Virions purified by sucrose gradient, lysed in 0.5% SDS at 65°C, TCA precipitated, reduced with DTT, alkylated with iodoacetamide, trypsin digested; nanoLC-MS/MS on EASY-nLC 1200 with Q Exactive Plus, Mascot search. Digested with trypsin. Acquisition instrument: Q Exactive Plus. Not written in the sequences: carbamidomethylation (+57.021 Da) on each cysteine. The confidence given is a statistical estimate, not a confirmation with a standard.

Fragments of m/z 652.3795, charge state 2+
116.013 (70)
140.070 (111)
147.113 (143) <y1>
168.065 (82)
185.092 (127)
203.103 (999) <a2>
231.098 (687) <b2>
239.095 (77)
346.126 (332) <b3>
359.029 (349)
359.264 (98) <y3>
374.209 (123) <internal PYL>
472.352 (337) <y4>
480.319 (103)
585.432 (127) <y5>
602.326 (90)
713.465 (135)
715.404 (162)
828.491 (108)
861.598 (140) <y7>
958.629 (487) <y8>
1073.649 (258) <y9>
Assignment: TEDPYLLLLVK [99%]
Molecular formula: C62H102N12O18 | Calculated mass: 1302.7435 Da | Precursor mass error: +0.7 ppm | Intensity explained: 72% | Bonds covered: 7 of 10 | Residues the ladder does not order: T1-E2, Y5-L6, L9-V10